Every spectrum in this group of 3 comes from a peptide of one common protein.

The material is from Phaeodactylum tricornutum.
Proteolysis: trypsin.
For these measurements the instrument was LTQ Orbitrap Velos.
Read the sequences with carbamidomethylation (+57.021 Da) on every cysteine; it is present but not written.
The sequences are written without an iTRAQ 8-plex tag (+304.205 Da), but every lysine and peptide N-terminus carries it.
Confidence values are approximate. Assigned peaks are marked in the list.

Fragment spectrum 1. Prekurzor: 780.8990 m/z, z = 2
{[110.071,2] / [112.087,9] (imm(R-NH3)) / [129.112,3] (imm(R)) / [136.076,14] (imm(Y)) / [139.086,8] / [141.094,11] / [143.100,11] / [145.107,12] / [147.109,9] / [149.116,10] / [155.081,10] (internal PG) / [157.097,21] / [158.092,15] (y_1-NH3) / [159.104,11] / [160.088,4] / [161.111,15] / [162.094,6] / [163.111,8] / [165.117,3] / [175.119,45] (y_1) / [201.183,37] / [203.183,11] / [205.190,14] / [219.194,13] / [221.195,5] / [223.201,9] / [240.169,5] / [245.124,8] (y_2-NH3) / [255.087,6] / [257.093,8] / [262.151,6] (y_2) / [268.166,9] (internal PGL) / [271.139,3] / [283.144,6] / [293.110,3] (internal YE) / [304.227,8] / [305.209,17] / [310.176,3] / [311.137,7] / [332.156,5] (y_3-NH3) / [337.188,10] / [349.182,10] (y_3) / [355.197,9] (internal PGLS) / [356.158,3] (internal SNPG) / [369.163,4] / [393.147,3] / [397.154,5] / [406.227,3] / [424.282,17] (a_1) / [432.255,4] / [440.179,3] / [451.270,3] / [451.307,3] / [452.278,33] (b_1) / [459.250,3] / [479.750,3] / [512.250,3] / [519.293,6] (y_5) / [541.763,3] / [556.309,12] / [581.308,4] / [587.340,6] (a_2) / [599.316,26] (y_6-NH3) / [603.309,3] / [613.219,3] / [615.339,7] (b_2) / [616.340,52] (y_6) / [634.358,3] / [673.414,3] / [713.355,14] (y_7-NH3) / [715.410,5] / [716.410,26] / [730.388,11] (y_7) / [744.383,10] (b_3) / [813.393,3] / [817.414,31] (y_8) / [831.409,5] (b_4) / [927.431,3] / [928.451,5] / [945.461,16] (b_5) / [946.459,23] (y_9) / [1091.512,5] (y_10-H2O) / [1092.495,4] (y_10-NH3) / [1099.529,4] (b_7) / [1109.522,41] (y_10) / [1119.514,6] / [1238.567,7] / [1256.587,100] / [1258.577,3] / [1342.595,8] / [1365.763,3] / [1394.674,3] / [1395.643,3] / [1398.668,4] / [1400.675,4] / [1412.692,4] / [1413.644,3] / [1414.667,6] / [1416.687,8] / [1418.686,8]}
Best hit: FYESNPGLSSR
Conf.: 99%

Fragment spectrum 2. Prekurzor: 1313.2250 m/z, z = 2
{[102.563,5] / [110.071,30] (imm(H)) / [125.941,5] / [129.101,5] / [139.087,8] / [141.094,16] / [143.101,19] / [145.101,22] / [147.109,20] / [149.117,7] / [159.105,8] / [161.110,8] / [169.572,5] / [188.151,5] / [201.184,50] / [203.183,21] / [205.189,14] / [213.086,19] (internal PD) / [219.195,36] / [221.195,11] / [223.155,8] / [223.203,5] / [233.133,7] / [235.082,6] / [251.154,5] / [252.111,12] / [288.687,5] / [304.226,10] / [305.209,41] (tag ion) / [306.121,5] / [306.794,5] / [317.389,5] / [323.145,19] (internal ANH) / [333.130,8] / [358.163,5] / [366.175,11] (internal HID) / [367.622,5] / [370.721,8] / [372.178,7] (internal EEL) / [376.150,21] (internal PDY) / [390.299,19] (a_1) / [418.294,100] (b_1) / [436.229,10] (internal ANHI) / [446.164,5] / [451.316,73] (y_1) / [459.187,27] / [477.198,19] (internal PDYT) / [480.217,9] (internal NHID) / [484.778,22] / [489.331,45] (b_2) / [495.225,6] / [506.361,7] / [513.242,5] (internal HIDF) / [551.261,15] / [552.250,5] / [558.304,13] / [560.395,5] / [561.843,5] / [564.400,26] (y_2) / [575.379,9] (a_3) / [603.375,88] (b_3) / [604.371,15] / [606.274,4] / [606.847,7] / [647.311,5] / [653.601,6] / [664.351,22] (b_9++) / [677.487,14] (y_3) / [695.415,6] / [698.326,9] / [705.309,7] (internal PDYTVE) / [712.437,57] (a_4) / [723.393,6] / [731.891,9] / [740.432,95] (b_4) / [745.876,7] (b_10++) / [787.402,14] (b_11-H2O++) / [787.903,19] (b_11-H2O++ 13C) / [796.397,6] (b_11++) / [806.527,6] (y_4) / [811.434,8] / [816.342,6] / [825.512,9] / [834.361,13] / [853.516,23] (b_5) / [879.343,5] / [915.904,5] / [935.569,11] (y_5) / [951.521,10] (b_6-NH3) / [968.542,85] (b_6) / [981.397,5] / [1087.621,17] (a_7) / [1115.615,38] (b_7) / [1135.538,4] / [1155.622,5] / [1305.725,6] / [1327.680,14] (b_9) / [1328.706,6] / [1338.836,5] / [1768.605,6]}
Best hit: IANHIDFPDYTVEELLK
Conf.: 99%

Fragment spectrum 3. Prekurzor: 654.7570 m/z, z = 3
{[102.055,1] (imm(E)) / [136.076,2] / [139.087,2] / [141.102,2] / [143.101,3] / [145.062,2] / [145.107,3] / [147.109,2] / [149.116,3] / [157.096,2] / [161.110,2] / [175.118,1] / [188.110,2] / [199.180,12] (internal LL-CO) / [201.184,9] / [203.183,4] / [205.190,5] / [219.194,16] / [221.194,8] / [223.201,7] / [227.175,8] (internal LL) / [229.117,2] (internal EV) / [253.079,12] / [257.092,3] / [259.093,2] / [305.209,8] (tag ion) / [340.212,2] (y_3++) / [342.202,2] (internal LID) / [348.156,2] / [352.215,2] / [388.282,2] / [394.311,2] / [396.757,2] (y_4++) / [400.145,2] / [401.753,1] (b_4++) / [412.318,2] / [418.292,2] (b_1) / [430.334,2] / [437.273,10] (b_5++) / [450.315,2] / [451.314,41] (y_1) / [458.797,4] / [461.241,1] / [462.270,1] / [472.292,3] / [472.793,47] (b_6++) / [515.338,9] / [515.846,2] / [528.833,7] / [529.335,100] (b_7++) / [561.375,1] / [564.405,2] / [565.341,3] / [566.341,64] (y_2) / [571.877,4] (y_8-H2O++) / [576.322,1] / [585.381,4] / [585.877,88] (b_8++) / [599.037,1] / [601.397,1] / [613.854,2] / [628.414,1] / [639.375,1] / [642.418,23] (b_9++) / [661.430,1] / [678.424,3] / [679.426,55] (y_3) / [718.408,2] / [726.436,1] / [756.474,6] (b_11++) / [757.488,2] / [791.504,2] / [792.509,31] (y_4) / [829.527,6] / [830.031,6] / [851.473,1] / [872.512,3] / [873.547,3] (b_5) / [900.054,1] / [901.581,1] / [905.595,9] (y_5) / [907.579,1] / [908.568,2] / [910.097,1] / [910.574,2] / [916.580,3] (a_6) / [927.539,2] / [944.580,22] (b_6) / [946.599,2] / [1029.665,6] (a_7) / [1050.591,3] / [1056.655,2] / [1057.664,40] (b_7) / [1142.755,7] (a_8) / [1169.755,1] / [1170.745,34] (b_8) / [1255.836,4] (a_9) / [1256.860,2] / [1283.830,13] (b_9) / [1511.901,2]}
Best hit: IREVAALLLIDK
Conf.: 99%

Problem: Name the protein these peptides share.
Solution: Rubisco expression protein (cbbX, A0A6B9XT36).

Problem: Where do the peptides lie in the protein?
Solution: IREVAALLLIDK (38-49), FYESNPGLSSR (179-189), IANHIDFPDYTVEELLK (190-206).

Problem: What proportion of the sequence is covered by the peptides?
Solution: 40 of 290 residues (14%).